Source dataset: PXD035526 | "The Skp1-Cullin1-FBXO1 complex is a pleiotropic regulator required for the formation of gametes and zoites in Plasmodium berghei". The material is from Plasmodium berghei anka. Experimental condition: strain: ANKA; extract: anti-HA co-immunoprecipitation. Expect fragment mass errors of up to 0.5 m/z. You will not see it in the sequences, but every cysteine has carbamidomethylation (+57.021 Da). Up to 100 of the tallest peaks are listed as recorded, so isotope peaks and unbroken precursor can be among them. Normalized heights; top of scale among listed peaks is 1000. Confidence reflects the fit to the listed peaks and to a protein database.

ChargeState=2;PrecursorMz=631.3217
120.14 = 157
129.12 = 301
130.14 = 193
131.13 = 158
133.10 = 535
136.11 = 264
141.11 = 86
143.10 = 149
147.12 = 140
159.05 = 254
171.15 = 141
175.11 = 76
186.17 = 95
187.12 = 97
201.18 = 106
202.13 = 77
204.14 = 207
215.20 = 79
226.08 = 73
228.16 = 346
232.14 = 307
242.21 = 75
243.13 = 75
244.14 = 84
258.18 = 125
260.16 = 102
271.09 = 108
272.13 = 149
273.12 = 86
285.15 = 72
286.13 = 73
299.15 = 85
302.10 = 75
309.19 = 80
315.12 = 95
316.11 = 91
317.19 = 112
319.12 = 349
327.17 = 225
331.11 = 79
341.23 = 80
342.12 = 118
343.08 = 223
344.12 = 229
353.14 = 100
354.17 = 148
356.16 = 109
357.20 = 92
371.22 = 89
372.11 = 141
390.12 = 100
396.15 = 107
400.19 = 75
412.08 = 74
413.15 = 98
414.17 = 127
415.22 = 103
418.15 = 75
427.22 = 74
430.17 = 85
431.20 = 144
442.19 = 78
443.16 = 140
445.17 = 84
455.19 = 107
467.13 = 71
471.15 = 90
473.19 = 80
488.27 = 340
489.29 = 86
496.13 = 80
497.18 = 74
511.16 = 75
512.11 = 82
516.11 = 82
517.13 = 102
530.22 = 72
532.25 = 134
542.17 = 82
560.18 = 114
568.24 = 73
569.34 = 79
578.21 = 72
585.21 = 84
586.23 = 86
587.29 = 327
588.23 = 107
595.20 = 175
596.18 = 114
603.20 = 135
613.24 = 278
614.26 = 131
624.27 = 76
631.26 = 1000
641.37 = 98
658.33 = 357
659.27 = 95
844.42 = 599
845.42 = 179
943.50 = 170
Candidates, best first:
1. SACVWAVGNIGK 0.99
Chemical formula: C55H88N16O16S
Calculated monoisotopic mass: 1260.6285 Da
Mass error: +0.3 ppm
Interpreted peaks: 147.12 = y1; 204.14 = y2; 317.19 = y3; 431.20 = y4; 488.27 = y5; 587.29 = y6; 658.33 = y7; 844.42 = y8; 943.50 = y9; 319.12 = b3; 418.15 = b4; 129.12 = y1-H2O; 187.12 = y2-NH3; 299.15 = y3-H2O; 641.37 = y7-NH3; 141.11 = b2-H2O; 400.19 = b4-H2O; 586.23 = b5-H2O; 390.12 = a4; 489.29 = y5 M+1; 588.23 = y6 M+1; 659.27 = y7 M+1; 845.42 = y8 M+1